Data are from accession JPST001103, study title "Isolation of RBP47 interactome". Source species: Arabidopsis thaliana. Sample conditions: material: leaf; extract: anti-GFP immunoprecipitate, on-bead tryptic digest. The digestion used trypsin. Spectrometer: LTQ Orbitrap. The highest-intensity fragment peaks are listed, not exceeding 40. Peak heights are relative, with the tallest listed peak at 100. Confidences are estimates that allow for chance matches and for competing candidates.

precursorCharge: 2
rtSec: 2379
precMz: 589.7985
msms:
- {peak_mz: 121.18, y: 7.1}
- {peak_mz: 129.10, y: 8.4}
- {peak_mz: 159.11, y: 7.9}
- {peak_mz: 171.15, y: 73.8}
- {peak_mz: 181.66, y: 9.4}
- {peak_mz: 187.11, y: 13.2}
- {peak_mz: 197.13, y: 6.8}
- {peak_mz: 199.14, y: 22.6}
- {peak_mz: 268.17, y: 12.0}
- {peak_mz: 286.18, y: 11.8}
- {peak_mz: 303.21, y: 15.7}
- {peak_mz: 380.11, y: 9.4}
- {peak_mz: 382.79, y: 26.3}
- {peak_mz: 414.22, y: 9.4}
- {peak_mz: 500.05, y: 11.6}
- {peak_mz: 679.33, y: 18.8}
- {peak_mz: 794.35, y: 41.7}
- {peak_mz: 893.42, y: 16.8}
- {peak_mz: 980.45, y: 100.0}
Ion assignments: 303.21 is y3 +GVK | 679.33 is y7 | 794.35 is y8 +D | 893.42 is y9 +V | 980.45 is y10 +S | 199.14 is b2 +VV | 286.18 is b3 +S | 129.10 is y1-H2O | 268.17 is b3-H2O | 171.15 is a2 | 159.11 is internal VS-CO | 187.11 is internal VS
Putative peptide: VVSVDSSSDGVK
Probability correct: 90%
Next best: none found
Chemical formula: C48H83N13O21; Bonds covered: 5 of 11; Precursor neutral mass: 1177.582 Da; Order taken from the database: S6-D9, G10-K12